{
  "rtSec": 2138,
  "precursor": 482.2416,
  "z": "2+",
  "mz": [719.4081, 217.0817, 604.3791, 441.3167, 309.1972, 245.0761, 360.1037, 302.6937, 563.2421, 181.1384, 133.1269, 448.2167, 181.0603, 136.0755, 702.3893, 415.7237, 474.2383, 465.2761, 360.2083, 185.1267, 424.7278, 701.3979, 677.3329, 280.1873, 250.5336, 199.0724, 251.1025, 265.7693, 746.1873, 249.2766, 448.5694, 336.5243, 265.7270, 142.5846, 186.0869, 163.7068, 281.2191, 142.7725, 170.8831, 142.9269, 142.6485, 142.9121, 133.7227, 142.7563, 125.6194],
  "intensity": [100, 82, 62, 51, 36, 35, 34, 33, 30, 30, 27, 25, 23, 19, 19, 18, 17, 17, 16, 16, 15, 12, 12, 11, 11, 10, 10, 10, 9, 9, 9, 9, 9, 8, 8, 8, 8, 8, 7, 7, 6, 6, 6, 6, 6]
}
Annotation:
ion	m/z
y1	181.1384
y2	309.1972
y3	441.3167
y4	604.3791
y4(2+)	302.6937
y5	719.4081
y5(2+)	360.2083
y6(2+)	424.7278
b2	245.0761
b3	360.1037
y5-H2O	701.3979
y6-H2O(2+)	415.7237
a2	217.0817
immonium Y	136.0755
Suggested sequence: DEDYK(+4.03)QR(+6.02), almost certain
PTMs: a SILAC label on K5 and a heavy SILAC label on R7
Formula: C33[13C]6H56[2H]4N12O16
Calculated mass: 962.4703 Da
Mass error: -1.7 ppm
Matched intensity: 60%
Measured neutral mass: 962.469 Da
Residues the ladder does not order: none

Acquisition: Sample organism: Homo sapiens. The peptides result from digestion with trypsin. The measurements used Orbitrap Fusion as the mass spectrometer and HCD for fragmentation.